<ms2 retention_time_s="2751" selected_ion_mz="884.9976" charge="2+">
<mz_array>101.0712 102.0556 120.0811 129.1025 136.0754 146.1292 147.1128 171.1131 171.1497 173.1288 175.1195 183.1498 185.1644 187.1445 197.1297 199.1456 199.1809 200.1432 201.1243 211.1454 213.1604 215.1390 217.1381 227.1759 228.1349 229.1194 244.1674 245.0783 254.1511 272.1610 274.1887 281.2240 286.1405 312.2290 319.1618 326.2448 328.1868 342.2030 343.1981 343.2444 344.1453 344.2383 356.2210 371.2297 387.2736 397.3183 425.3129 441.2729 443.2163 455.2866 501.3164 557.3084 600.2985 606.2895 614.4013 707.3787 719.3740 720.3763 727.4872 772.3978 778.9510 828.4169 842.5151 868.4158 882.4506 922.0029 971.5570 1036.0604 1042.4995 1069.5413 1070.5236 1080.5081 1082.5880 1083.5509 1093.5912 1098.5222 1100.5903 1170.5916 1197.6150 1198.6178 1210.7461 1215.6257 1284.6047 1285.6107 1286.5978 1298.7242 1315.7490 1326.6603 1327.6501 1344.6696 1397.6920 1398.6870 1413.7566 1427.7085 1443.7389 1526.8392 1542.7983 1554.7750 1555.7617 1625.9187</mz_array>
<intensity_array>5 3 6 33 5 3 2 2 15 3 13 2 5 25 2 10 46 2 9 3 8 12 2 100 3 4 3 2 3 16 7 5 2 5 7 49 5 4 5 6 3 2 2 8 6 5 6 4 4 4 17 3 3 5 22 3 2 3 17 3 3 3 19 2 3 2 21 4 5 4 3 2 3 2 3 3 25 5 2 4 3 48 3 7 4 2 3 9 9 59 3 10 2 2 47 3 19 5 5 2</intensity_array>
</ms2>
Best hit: ILVVEDEEDILNLVR
Confidence in the match: 0.90
Mods: none
Matched intensity: 68%
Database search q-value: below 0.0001
Source protein: Response regulator receiver (MMP1304, Q6LXP5)
Protein positions: 4-18
Organism: Methanococcus maripaludis
Stretches of unproven order: none
Identified fragments:
mz,ion
175.1195,y(1)
274.1887,y(2)
387.2736,y(3)
501.3164,y(4)
614.4013,y(5)
727.4872,y(6)
842.5151,y(7)
971.5570,y(8)
1100.5903,y(9)
1215.6257,y(10)
1344.6696,y(11)
1443.7389,y(12)
1542.7983,y(13)
227.1759,b(2)
326.2448,b(3)
425.3129,b(4)
1042.4995,b(9)
1082.5880,y(9)-H2O
1197.6150,y(10)-H2O
1326.6603,y(11)-H2O
1327.6501,y(11)-NH3
199.1809,a(2)
397.3183,a(4)
171.1497,internal-VV-CO
185.1644,internal-LV-CO
199.1456,internal-VV
201.1243,internal-VE-CO
213.1604,internal-LV
228.1349,internal-LN
229.1194,internal-VE
245.0783,internal-ED
312.2290,internal-LVV
328.1868,internal-VVE
342.2030,internal-DIL
344.1453,internal-VED
441.2729,internal-LVVE
443.2163,internal-VVED
102.0556,imm. E

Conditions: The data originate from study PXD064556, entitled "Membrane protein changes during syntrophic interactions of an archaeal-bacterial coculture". The study's record names Nitratidesulfovibrio vulgaris str. Hildenborough and Methanococcus maripaludis S2. Conditions of this sample: treatment: monoculture; material: whole cells; medium: CCMA medium, anaerobic, 37 °C; time: stationary phase. Peptides were produced with trypsin as the protease. Precursors were fragmented using HCD; instrument: Orbitrap Exploris 480.